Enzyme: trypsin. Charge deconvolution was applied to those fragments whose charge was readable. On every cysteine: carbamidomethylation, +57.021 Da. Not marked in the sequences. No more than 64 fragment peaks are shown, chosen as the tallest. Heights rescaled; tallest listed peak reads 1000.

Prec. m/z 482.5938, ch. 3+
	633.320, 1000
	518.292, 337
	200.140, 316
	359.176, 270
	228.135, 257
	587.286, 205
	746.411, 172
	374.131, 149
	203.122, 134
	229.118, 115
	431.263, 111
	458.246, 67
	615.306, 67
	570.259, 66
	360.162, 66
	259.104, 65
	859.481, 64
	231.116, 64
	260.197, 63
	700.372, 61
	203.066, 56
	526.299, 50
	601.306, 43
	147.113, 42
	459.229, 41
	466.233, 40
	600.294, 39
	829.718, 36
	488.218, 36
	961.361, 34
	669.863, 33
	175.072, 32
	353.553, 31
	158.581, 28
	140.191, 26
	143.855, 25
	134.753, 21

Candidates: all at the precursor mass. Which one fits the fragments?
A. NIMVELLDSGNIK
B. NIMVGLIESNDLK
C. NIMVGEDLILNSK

It is A, NIMVELLDSGNIK. Count of matched b and y ions: 12 for A, 5 for B and 4 for C.

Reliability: almost certain, 99%
Interpreted peaks: 147.113 (y1); 175.072 (internal DS-CO); 200.140 (a2); 203.066 (internal DS); 203.122 (internal MV-CO); 228.135 (b2); 229.118 (internal VE); 231.116 (internal MV); 259.104 (internal SGN); 260.197 (y2); 359.176 (b3); 360.162 (internal MVE); 374.131 (internal DSGN); 431.263 (y4); 458.246 (b4); 518.292 (y5); 570.259 (b5-NH3); 587.286 (b5); 601.306 (y11-NH3^2); 615.306 (y6-H2O); 633.320 (y6); 700.372 (b6); 746.411 (y7); 859.481 (y8)